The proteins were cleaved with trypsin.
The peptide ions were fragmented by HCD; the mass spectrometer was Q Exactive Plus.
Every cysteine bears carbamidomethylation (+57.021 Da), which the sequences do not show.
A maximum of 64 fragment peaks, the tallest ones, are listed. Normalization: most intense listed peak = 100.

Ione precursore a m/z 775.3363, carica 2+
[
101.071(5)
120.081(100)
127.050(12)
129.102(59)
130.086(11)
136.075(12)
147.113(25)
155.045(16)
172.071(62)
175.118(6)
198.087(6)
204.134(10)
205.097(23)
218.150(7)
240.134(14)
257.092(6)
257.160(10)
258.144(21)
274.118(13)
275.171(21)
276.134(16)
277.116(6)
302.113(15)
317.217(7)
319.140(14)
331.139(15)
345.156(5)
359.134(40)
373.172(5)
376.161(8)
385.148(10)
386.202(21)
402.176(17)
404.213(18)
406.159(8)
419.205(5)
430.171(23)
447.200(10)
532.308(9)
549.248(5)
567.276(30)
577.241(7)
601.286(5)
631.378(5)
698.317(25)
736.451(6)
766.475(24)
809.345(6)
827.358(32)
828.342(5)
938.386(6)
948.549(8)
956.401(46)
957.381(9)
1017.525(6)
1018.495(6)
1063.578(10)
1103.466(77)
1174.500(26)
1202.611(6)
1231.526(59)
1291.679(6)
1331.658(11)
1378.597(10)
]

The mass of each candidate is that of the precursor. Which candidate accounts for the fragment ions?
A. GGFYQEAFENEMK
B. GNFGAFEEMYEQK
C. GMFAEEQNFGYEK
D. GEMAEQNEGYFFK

B

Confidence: secure, 99%
Peak assignments:
y1	147.113
y2	275.171
y3	404.213
y4	567.276
y5	698.317
y6	827.358
y7	956.401
y8	1103.466
y9	1174.500
y10	1231.526
y11	1378.597
b2	172.071
b3	319.140
b4	376.161
b5	447.200
y1-18	129.102
y1-17	130.086
y2-18	257.160
y2-17	258.144
y3-18	386.202
y6-18	809.345
y7-18	938.386
b2-17	155.045
b3-17	302.113
b4-17	359.134
b5-17	430.171
b6-17	577.241
a5	419.205
int(FG)	205.097
int(FGA)	276.134
int(FE)	277.116
int(FEE)	406.159
Q immonium	101.071
F immonium	120.081
Y immonium	136.075